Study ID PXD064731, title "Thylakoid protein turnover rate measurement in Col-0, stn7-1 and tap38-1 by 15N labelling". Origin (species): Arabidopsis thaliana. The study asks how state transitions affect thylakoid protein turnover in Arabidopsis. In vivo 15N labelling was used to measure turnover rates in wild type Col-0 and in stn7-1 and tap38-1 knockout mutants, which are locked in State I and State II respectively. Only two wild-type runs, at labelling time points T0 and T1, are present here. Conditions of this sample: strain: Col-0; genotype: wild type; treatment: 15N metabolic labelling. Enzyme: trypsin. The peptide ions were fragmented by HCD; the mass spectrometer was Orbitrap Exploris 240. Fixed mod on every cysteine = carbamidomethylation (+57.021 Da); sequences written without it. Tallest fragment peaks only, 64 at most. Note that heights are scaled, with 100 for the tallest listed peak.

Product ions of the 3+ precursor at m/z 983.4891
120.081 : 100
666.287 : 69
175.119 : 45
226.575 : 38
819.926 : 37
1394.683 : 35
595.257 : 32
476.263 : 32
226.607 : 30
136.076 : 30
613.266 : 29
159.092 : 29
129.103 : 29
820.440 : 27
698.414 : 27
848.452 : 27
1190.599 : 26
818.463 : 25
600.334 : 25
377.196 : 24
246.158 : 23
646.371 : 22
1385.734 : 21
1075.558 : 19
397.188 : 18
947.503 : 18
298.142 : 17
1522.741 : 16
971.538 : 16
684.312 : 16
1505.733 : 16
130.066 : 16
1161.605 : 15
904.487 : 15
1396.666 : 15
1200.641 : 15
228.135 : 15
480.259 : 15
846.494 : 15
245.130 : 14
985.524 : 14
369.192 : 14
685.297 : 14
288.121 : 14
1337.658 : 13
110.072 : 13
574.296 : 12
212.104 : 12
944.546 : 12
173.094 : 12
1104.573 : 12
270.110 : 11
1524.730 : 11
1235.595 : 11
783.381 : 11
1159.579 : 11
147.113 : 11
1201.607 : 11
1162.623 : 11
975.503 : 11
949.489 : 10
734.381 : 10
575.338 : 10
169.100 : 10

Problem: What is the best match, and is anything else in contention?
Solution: [Gln->pyro-Glu]-QWVDTAVSTENLVQGFDQETAAVVMAR
Chance of being right: 90%

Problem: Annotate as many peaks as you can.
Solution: 120.08 is imm(F); 159.09 is imm(W); 173.09 is TA internal; 175.12 is y1; 228.14 is NL internal; 246.16 is y2; 270.11 is DTA-H2O internal; 288.12 is DTA internal; 369.19 is a3; 377.20 is y3; 397.19 is b3; 476.26 is y4; 575.34 is y5; 595.26 is b5-H2O; 613.27 is b5; 646.37 is y6; 666.29 is b6-H2O; 684.31 is b6; 783.38 is b7; 818.46 is y8; 947.50 is y9; 1075.56 is y10; 1159.58 is y22-H2O²⁺; 1190.60 is y11; 1337.66 is y12; 1394.68 is y13; 1505.73 is y14-NH3; 1522.74 is y14

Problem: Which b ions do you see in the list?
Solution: b3, b5, b6 and b7.